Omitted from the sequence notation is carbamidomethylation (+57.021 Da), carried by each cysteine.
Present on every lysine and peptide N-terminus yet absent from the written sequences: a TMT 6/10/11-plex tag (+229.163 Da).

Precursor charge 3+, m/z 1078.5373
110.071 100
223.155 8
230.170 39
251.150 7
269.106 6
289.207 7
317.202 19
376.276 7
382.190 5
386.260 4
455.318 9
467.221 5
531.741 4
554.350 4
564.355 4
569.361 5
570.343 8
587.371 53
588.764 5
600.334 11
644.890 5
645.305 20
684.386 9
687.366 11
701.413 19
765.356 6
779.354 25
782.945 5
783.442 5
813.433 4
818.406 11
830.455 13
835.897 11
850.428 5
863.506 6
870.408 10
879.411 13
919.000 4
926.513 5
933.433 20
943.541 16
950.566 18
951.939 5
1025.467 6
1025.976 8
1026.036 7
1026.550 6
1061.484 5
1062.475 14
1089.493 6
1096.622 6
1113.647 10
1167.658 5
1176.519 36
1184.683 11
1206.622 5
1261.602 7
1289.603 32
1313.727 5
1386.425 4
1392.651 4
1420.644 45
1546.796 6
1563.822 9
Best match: SPWSMDENLMHISYEAGILENPKN
Assignment confidence: secure, 99%
Formula: C137[13C]8H223N33[15N]2O44S2 | Source protein: Argininosuccinate synthase (Ass1, P16460) | Protein positions: 177-200 | Observed mass: 3232.590 Da | Cleavage: one end was not made by the enzyme
Peaks accounted for:
587.371 y3
701.413 y4
830.455 y5
943.541 y6
1113.647 y8
1184.683 y9
1313.727 y10
1563.822 y12
317.202 b1
600.334 b3
687.366 b4
818.406 b5
933.433 b6
1062.475 b7
1176.519 b8
1289.603 b9
1420.644 b10
779.354 b11++
835.897 b12++
879.411 b13++
1025.467 b15++
1089.493 b17++
569.361 y3-H2O
570.343 y3-NH3
684.386 y4-NH3
813.433 y5-NH3
926.513 y6-NH3
1096.622 y8-NH3
1167.658 y9-NH3
1546.796 y12-NH3
870.408 b13-H2O++
951.939 b14-H2O++
289.207 a1
386.260 a2
1261.602 a9
1392.651 a10
223.155 int. HI-CO
251.150 int. HI
269.106 int. MH
382.190 int. LMH
455.318 int. PK
110.071 imm H
230.170 cleaved tag
1025.976 b15++ 13C

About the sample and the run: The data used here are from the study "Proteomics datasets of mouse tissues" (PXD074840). The sample derives from Mus musculus. Proteins were proteolysed with trypsin. Acquired on Orbitrap Exploris 240 with HCD.